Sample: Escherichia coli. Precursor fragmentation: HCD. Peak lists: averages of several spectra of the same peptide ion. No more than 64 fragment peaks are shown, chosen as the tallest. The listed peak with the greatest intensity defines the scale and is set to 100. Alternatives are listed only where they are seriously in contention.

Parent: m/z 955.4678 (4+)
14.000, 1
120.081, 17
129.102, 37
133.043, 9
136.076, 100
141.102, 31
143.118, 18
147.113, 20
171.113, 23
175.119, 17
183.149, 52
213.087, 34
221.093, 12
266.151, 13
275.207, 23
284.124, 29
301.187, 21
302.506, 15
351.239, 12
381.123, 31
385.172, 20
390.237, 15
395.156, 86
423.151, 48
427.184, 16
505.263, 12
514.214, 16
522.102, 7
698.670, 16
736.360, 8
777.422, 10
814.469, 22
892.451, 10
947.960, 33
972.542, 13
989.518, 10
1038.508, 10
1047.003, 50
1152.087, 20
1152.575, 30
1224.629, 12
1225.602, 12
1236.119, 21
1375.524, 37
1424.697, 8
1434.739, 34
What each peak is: {"120.081": "F immonium", "129.102": "y1-18", "143.118": "a2", "147.113": "y1", "171.113": "b2", "266.151": "int. PAP", "275.207": "y2", "284.124": "int. PDA", "385.172": "int. TPDA", "390.237": "y3", "427.184": "int. PAEE", "505.263": "y4", "736.360": "b7", "814.469": "y7", "972.542": "y9", "1038.508": "y19-17(2+)", "1047.003": "y19(2+)", "1152.087": "y21(2+)", "1152.575": "y21(2+) M+1", "1224.629": "y11", "1236.119": "y23(2+)", "1424.697": "y13"}
Assignment: AVSTETFVTPDAEPAPLPAEEIEAEHDASPLVDDKK
Confidence: fairly confident, 90%
Modifications: none
Elemental formula: C167H260N40O62
Monoisotopic mass: 3817.8422 Da
Matched intensity: 40%
Residues whose order the peaks leave open: A1-V2, S3-F7, V8-E13, P14-A15, P16-L17, P18-E23, A24-E25, H26-D27, A28-S29, P30-V32